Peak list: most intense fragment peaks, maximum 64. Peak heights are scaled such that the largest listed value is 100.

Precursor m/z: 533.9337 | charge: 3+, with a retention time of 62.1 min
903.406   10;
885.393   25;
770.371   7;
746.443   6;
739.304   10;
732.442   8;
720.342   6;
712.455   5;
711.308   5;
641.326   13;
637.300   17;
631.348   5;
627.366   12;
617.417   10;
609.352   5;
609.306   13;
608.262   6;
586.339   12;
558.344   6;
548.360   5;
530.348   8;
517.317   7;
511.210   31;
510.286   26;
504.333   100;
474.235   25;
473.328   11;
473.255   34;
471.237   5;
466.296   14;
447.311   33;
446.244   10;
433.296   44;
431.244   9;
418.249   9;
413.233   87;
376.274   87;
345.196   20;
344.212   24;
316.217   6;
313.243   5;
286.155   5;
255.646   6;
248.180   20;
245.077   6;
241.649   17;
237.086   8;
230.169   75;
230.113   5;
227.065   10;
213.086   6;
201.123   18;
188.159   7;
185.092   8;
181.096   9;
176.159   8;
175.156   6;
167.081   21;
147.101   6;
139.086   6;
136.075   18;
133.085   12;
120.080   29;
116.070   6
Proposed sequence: (+229.16)-NS(+79.97)PMEDLGAK(+229.16) [high, 99%]
Chemical formula: C59[13C]8H113N14[15N]2O24PS
Theoretical neutral mass: 1598.7781 Da
Error: +0.7 ppm
Explained intensity: 53%
From protein: TBC1 domain family member 9B (TBC1D9B, Q66K14)
Neutral mass: 1598.779 Da
Order not fixed by the main ion series: none
Fragment assignments:
903.406   10 = unknown;
885.393   25 = b6-H3PO4;
770.371   7 = b5-H3PO4;
746.443   6 = unknown;
739.304   10 = b4;
732.442   8 = y5;
720.342   6 = unknown;
712.455   5 = unknown;
711.308   5 = a4;
641.326   13 = b4-H3PO4;
637.300   17 = unknown;
631.348   5 = unknown;
627.366   12 = unknown;
617.417   10 = y4;
609.352   5 = unknown;
609.306   13 = unknown;
608.262   6 = b3;
586.339   12 = unknown;
558.344   6 = unknown;
548.360   5 = unknown;
530.348   8 = unknown;
517.317   7 = unknown;
511.210   31 = b2;
510.286   26 = b3-H3PO4;
504.333   100 = y3;
474.235   25 = unknown;
473.328   11 = unknown;
473.255   34 = unknown;
471.237   5 = unknown;
466.296   14 = unknown;
447.311   33 = y2;
446.244   10 = unknown;
433.296   44 = unknown;
431.244   9 = y6++;
418.249   9 = unknown;
413.233   87 = b2-H3PO4;
376.274   87 = y1;
345.196   20 = unknown;
344.212   24 = b1;
316.217   6 = a1;
313.243   5 = unknown;
286.155   5 = unknown;
255.646   6 = unknown;
248.180   20 = unknown;
245.077   6 = int ED;
241.649   17 = unknown;
237.086   8 = unknown;
230.169   75 = cleaved tag;
230.113   5 = unknown;
227.065   10 = int ED-H2O;
213.086   6 = unknown;
201.123   18 = unknown;
188.159   7 = unknown;
185.092   8 = unknown;
181.096   9 = unknown;
176.159   8 = unknown;
175.156   6 = unknown;
167.081   21 = unknown;
147.101   6 = unknown;
139.086   6 = unknown;
136.075   18 = unknown;
133.085   12 = unknown;
120.080   29 = unknown;
116.070   6 = unknown

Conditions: Organism(s): Homo sapiens. Recorded for this sample: strain: KKU-100; material: biliary tract cancer cells; extract: IMAC phosphopeptide enrichment. Peptides were generated by digestion with trypsin. Instrument of acquisition: Q Exactive.